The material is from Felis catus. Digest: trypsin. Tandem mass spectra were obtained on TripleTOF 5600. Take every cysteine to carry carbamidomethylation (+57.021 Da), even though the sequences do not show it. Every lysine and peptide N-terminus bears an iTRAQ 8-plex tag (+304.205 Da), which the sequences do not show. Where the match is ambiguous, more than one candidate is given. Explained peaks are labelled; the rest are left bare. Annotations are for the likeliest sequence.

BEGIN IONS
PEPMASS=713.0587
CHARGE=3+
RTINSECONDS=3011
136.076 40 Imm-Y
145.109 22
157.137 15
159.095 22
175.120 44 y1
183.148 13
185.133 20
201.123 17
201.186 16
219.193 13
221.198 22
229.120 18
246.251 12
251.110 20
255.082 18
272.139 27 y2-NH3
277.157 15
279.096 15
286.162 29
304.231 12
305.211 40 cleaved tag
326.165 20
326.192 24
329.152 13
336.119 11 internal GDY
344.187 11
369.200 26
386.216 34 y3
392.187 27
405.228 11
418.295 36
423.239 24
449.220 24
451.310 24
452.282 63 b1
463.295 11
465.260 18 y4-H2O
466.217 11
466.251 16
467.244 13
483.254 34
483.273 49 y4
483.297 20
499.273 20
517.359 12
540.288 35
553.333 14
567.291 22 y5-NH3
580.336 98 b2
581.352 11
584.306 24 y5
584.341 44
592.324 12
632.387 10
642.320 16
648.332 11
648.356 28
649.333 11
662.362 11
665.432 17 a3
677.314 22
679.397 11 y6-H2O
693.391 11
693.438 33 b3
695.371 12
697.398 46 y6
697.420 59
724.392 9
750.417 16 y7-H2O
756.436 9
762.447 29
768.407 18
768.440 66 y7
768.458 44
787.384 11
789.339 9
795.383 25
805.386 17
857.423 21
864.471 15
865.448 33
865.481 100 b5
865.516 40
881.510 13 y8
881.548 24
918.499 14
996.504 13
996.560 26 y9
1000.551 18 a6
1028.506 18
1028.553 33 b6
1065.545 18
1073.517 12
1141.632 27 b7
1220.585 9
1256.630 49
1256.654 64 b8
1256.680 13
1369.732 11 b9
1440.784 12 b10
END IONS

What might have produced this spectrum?
FQIGDYLDIAITPPNR 0.99

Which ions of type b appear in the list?
b1, b2, b3, b5, b6, b7, b8, b9 and b10.

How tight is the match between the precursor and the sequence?
The m/z calculates to 713.0580, so the error is +1.0 ppm.

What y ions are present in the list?
y1, y3, y4, y5, y6, y7, y8 and y9.

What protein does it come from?
18 kDa Sin3-associated polypeptide (SAP18, A0ABI7Z2J1), residues 165 to 180.